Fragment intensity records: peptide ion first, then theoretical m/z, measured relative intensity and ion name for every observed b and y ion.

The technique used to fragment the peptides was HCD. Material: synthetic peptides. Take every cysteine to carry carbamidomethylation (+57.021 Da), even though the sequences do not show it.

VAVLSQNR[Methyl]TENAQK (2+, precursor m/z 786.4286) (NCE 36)
- 147.113=13% y(1)+
- 171.113=100% b(2)+
- 270.181=71% b(3)+
- 275.171=10% y(2)+
- 651.842=10% y(11)++
- 701.376=12% y(12)++
- 736.894=10% y(13)++
- 974.501=10% y(8)+
- 1102.560=10% y(9)+
- 1112.606=15% b(10)+
- 1189.592=59% y(10)+
- 1226.649=13% b(11)+
- 1297.686=15% b(12)+
- 1302.676=47% y(11)+

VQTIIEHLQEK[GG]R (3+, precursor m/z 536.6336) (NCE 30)
- 175.119=5% y(1)+
- 228.134=23% b(2)+
- 329.182=4% b(3)+
- 417.257=6% y(2)+
- 462.754=15% y(6)++
- 527.275=16% y(7)++
- 546.299=8% y(3)+
- 583.817=34% y(8)++
- 640.359=22% y(9)++
- 674.358=19% y(4)+
- 684.393=2% b(6)+
- 690.883=100% y(10)++
- 754.913=12% y(11)++
- 787.442=15% y(5)+
- 924.501=12% y(6)+
- 1053.544=11% y(7)+
- 1166.628=4% y(8)+

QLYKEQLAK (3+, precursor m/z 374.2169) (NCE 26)
- 147.113=46% y(1)+
- 166.121=1% y(3)++
- 218.150=38% y(2)+
- 242.150=4% b(2)+
- 331.234=25% y(3)+
- 331.679=1% b(5)++
- 358.719=42% y(6)++
- 405.213=2% b(3)+
- 440.250=100% y(7)++
- 452.250=2% b(7)++
- 459.293=15% y(4)+
- 487.769=20% b(8)++
- 496.792=10% y(8)++
- 588.335=57% y(5)+
- 662.351=14% b(5)+
- 716.430=24% y(6)+
- 879.493=4% y(7)+

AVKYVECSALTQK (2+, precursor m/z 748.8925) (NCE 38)
- 147.113=37% y(1)+
- 171.113=25% b(2)+
- 275.171=32% y(2)+
- 299.208=16% b(3)+
- 376.219=100% y(3)+
- 425.710=2% b(7)++
- 462.271=90% b(4)+
- 489.303=49% y(4)+
- 560.340=27% y(5)+
- 561.340=23% b(5)+
- 647.372=31% y(6)+
- 663.840=15% y(11)++
- 690.382=4% b(6)+
- 807.403=39% y(7)+
- 936.445=59% y(8)+
- 937.445=23% b(8)+
- 1008.482=9% b(9)+
- 1035.514=63% y(9)+
- 1121.566=1% b(10)+
- 1198.577=52% y(10)+
- 1326.672=9% y(11)+

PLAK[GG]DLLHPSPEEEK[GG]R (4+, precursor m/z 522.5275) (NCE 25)
- 175.119=12% y(1)+
- 209.132=6% y(2)++
- 211.144=10% b(2)+
- 273.653=5% y(3)++
- 282.181=3% b(3)+
- 320.177=4% b(5)++
- 338.175=11% y(4)++
- 376.719=6% b(6)++
- 396.224=15% b(10)+++
- 417.257=34% y(2)+
- 428.575=8% b(11)+++
- 451.222=17% y(6)++
- 471.589=18% b(12)+++
- 483.588=14% y(11)+++
- 501.790=36% b(8)++
- 514.603=10% b(13)+++
- 521.930=22% y(12)+++
- 543.265=27% y(8)++
- 546.299=52% y(3)+
- 593.833=89% b(10)++
- 602.643=4% y(13)+++
- 611.794=5% y(9)++
- 626.322=30% y(14)+++
- 638.330=8% b(15)+++
- 639.346=18% b(5)+
- 642.359=3% b(11)++
- 664.017=14% y(15)+++
- 668.336=4% y(10)++
- 675.342=57% y(4)+
- 706.880=100% b(12)++
- 752.430=4% b(6)+
- 771.402=33% b(13)++
- 804.385=8% y(5)+
- 835.923=9% b(14)++
- 865.514=11% b(7)+
- 901.437=4% y(6)+
- 1002.573=10% b(8)+